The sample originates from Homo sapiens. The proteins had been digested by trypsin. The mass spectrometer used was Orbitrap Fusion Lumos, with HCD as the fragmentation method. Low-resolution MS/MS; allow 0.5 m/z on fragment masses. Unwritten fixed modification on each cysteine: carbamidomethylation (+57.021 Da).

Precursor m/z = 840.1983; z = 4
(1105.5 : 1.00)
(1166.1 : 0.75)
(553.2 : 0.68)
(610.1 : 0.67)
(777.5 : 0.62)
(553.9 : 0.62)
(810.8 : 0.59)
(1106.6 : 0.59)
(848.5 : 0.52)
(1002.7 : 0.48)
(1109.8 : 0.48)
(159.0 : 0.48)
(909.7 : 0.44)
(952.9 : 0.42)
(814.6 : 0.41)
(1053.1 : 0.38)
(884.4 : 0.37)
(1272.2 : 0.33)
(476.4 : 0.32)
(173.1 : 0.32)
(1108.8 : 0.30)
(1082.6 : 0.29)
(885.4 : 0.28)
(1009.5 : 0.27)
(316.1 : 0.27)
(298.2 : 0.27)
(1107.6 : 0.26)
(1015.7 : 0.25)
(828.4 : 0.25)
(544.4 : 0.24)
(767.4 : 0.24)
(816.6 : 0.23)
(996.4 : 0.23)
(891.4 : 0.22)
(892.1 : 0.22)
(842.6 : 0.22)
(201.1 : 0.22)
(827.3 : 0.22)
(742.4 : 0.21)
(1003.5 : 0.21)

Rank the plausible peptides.
  LSDGEWQLVLNVWGKVEADIPGHGQEVLIR (prob. 0.99)

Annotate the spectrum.
1105.5: y10; 1166.1: y21^2; 553.2: y10^2; 610.1: y11^2; 777.5: y21^3; 810.8: y22^3; 1106.6: y10+i; 848.5: y23^3; 1002.7: y18^2; 159.0: immonium W; 909.7: y17^2; 952.9: y25^3; 814.6: y7; 476.4: y8^2; 173.1: a2; 1108.8: y20^2; 316.1: b3; 298.2: b3-H2O; 767.4: y14^2; 201.1: b2